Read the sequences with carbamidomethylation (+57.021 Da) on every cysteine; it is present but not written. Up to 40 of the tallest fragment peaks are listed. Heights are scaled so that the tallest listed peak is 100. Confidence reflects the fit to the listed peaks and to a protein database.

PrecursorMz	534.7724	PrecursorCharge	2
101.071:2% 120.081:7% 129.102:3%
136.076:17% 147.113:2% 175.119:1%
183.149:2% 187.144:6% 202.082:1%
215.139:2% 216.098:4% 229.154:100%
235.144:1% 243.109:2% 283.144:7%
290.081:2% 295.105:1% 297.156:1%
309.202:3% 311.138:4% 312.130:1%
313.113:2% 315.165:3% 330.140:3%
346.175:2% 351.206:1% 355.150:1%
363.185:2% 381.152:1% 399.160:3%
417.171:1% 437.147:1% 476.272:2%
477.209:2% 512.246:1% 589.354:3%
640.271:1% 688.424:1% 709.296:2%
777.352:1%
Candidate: YFSQNSLPL
How sure: very likely, 90%
Formula: C50H73N11O15; Precursor mass error: +1.4 ppm; Share of listed intensity explained: 78%; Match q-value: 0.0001; Observed mass: 1067.530 Da; Order not shown by the fragments: Y1-F2, S3-N5, S6-L7, P8-L9
Peak annotations: 101.071 imm(Q), 120.081 imm(F), 136.076 imm(Y), 202.082 int NS, 216.098 int SQ, 229.154 y2+, 243.109 int QN, 283.144 a2+, 297.156 int NSL-H2O, 311.138 b2+, 312.130 int SQN-H2O, 315.165 int NSL, 330.140 int SQN, 417.171 int SQNS, 477.209 int FSQN, 640.271 b5+, 709.296 b6-H2O+

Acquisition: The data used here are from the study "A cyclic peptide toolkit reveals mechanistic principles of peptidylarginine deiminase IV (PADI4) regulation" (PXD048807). This sample is of Mus musculus origin. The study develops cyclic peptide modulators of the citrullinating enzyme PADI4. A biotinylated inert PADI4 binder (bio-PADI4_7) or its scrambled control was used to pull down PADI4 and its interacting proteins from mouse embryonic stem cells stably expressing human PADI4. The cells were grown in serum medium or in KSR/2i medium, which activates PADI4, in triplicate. Sample conditions: strain: E14 mouse embryonic stem cells; material: cell lysate; genotype: stable expression of human PADI4; extract: cyclic peptide pull-down. The proteins underwent trypsin digestion. Spectra were recorded on Q Exactive using HCD fragmentation.